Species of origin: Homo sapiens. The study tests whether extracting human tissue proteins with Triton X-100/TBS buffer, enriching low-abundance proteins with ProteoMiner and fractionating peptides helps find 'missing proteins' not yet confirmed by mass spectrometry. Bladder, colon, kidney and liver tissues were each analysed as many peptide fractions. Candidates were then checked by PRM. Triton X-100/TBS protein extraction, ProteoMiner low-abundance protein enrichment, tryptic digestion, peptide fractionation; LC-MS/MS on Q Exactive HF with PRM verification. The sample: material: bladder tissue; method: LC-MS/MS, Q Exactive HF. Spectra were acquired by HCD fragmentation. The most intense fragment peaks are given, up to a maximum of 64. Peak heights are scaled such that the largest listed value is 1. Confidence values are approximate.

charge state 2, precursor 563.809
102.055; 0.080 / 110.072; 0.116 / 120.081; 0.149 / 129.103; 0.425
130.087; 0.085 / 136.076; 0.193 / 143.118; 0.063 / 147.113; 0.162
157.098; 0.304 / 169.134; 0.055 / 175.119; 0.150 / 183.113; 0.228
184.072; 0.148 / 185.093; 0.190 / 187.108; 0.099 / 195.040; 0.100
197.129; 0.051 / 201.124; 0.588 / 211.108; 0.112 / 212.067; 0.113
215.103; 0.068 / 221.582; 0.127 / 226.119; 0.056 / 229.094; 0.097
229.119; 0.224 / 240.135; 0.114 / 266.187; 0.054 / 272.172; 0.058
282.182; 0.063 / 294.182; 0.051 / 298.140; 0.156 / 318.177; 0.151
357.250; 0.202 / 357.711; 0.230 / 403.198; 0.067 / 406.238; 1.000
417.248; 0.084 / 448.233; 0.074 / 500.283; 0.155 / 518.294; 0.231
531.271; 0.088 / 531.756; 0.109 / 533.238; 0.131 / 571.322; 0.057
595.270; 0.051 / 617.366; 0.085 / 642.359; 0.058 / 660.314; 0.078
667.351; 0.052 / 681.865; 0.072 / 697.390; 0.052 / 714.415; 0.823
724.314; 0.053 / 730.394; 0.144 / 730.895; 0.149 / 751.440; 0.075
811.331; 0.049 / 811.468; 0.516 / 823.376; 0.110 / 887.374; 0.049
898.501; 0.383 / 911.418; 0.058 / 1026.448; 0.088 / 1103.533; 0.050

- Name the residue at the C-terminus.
  K (lysine).

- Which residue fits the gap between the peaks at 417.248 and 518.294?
  Peak-to-peak difference 101.046; matches threonine (T), residue mass 101.048.

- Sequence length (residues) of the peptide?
  A total of 11 residues.

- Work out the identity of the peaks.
  147.113	y1 +K
318.177	y3 +NG
417.248	y4 +V
518.294	y5 +T
617.366	y6 +V
714.415	y7 +P
357.711	y7(2+)
811.468	y8 +P
406.238	y8(2+)
898.501	y9 +S
229.119	b2 +EV
129.103	y1-18
130.087	y1-17
187.108	y2-17
500.283	y5-18
697.390	y7-17
211.108	b2-18
298.140	b3-18
102.055	a1
201.124	a2
157.098	int. SP-28
169.134	int. PV-28
185.093	int. SP
197.129	int. PV
294.182	int. PPV

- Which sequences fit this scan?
  EVSPPVTVNGK, high, 99%

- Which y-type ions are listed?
  y1, y3, y4, y5, y6, y7, y8 and y9.

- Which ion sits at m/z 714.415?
  m/z 714.415 corresponds to y7, i.e. the last 7 residues (PVTVNGK), charge 1+.

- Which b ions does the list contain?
  b2.